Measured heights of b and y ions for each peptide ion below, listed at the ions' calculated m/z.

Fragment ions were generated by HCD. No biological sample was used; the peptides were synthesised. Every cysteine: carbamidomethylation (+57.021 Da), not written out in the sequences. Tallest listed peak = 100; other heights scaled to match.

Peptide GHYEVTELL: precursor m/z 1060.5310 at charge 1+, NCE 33
[195.088 100] b2
[358.151 77] b3
[487.194 98] b4
[586.262 37] b5
[687.310 15] b6
[816.352 16] b7
[929.436 9] b8

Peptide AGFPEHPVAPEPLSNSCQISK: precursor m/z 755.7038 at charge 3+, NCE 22
[147.113 4] y1
[234.145 8] y2
[276.134 6] b3
[347.229 1] y3
[462.216 6] y8++
[502.253 2] b10++
[566.775 18] b11++
[567.285 100] y10++
[615.301 18] b12++
[635.318 6] y5
[639.289 2] b6
[671.843 23] b13++
[680.332 28] y12++
[715.359 13] b14++
[715.851 11] y13++
[722.350 11] y6
[772.381 2] b15++
[815.897 6] b16++
[835.410 6] b8
[836.393 14] y7
[906.447 29] b9
[923.425 29] y8
[959.941 2] b18++
[995.489 23] y18++
[1016.483 8] b19++
[1036.509 4] y9
[1132.542 48] b11
[1133.562 37] y10
[1342.679 2] b13

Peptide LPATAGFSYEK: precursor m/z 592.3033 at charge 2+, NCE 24
[147.113 8] y1
[211.144 16] b2
[282.181 7] b3
[439.219 4] y3
[454.266 3] b5
[535.761 100] y10++
[730.341 14] y6
[745.388 4] b8
[801.378 11] y7
[902.425 15] y8
[973.463 20] y9
[1070.515 7] y10

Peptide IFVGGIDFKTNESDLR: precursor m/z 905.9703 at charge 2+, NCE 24
[175.119 7] y1
[261.160 36] b2
[288.203 100] y2
[360.228 8] b3
[403.230 2] y3
[417.250 3] b4
[474.271 11] b5
[490.262 12] y4
[555.283 4] y9++
[587.355 10] b6
[612.796 3] y10++
[619.305 2] y5
[669.338 4] y11++
[697.849 12] y12++
[702.382 20] b7
[726.360 53] y13++
[733.348 11] y6
[775.894 83] y14++
[818.914 2] b15++
[834.395 30] y7
[849.428 33] y15++
[962.490 23] y8
[977.545 6] b9
[1078.593 3] b10
[1109.559 35] y9
[1192.636 2] b11
[1224.585 36] y10
[1321.679 6] b12
[1337.670 5] y11
[1394.691 8] y12
[1451.713 28] y13
[1523.738 41] b14
[1550.781 12] y14
[1636.822 3] b15

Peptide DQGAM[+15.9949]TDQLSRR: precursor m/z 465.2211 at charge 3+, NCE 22
[175.119 1] y1
[209.630 1] y3++
[244.093 16] b2
[301.114 2] b3
[330.201 2] y5++
[372.151 1] b4
[387.714 1] y6++
[438.238 4] y7++
[511.756 8] y8++
[547.275 7] y9++
[575.785 100] y10++
[639.815 1] y11++
[659.395 1] y5
[735.261 1] b7

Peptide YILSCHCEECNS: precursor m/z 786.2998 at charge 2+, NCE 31
[220.093 16] y2
[277.155 100] b2
[380.123 13] y3
[390.239 9] b3
[477.271 2] b4
[532.220 2] b8++
[596.742 4] b9++
[676.757 1] b10++
[733.779 1] b11++
[774.360 9] b6
[798.239 2] y6
[934.391 9] b7
[935.298 12] y7
[1063.434 18] b8
[1095.329 8] y8
[1182.361 18] y9
[1192.476 35] b9
[1295.445 29] y10
[1352.507 12] b10
[1408.529 1] y11

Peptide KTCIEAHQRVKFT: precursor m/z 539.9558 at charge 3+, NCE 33
[120.066 95] y1
[230.150 12] b2
[267.134 32] y2
[390.181 4] b3
[395.229 13] y3
[420.705 7] b7++
[458.262 12] y7++
[493.780 24] y8++
[503.265 8] b4
[558.301 12] y9++
[562.785 12] b9++
[612.319 51] b10++
[614.844 13] y10++
[632.307 7] b5
[650.398 19] y5
[676.367 53] b11++
[694.859 65] y11++
[703.344 14] b6
[745.383 100] y12++
[749.901 17] b12++
[778.457 30] y6
[840.403 7] b7
[915.516 14] y7
[986.553 17] y8
[1115.596 11] y9
[1223.631 6] b10
[1228.680 9] y10

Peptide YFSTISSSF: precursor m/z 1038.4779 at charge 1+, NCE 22
[253.118 5] y2
[311.139 14] b2
[340.150 5] y3
[398.171 15] b3
[427.182 18] y4
[499.219 42] b4
[540.266 38] y5
[612.303 100] b5
[641.314 24] y6
[699.335 43] b6
[728.346 42] y7
[786.367 30] b7
[873.399 34] b8
[875.415 4] y8

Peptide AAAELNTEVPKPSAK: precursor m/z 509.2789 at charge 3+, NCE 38
[143.081 72] b2
[147.113 9] y1
[214.119 14] b3
[218.150 6] y2
[305.182 5] y3
[314.195 3] y6++
[343.161 3] b4
[363.729 2] y7++
[402.235 86] y4
[478.774 6] y9++
[530.330 7] y5
[535.796 8] y10++
[592.338 4] y11++
[627.382 100] y6
[656.859 2] y12++
[671.336 1] b7
[726.451 28] y7
[855.493 15] y8
[956.541 17] y9
[1070.584 13] y10
[1183.668 3] y11

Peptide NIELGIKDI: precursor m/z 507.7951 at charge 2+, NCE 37
[132.102 12] y1
[228.134 68] b2
[247.129 27] y2
[357.177 26] b3
[375.224 100] y3
[488.308 8] y4
[545.329 29] y5
[658.413 21] y6
[787.456 24] y7

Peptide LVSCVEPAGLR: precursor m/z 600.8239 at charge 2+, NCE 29
[175.119 3] y1
[213.160 27] b2
[257.161 1] y5++
[300.192 5] b3
[345.224 1] y3
[451.232 4] y8++
[460.222 2] b4
[494.748 7] y9++
[513.314 49] y5
[642.357 40] y6
[688.333 1] b6
[741.425 37] y7
[901.456 17] y8
[988.488 100] y9
[1087.556 3] y10

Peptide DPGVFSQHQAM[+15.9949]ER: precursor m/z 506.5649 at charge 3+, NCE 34
[175.119 100] y1
[213.087 55] b2
[270.108 79] b3
[304.162 13] y2
[369.177 24] b4
[394.179 40] y6++
[451.197 7] y3
[501.725 46] y8++
[516.245 4] b5
[522.234 35] y4
[575.259 90] y9++
[624.793 15] y10++
[650.293 35] y5
[653.304 59] y11++
[787.352 20] y6
[915.410 2] y7
[1002.442 7] y8

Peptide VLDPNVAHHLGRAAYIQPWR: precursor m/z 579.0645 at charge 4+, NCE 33
[175.119 9] y1
[213.160 3] b2
[328.187 3] b3
[458.251 7] y3
[489.937 2] y12+++
[535.623 3] y13+++
[559.302 1] y14+++
[586.310 2] y4
[592.325 5] y15+++
[609.331 7] y10++
[630.340 13] y16+++
[655.360 2] b12++
[662.690 100] y17+++
[665.873 9] y11++
[699.394 3] y5
[726.397 2] b14++
[734.402 13] y12++
[802.931 18] y13++
[838.450 23] y14++
[862.457 2] y6
[887.984 10] y15++
[945.006 10] y16++

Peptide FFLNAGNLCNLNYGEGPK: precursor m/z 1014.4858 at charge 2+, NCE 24
[147.113 1] y1
[244.166 12] y2
[295.144 80] b2
[301.187 48] y3
[408.228 23] b3
[430.230 11] y4
[487.251 55] y5
[522.271 28] b4
[593.308 39] b5
[650.314 44] y6
[650.330 44] b6
[718.335 3] y13++
[753.854 8] y14++
[764.357 67] y7
[764.373 67] b7
[810.875 31] y15++
[867.417 34] y16++
[877.441 43] y8
[877.457 43] b8
[940.952 4] y17++
[991.484 46] y9
[1037.487 4] b9
[1151.515 100] y10
[1151.530 100] b10
[1264.599 50] y11
[1264.614 50] b11
[1378.642 32] y12
[1378.657 32] b12
[1435.663 80] y13
[1506.701 38] y14
[1541.721 4] b13
[1620.744 21] y15
[1733.828 3] y16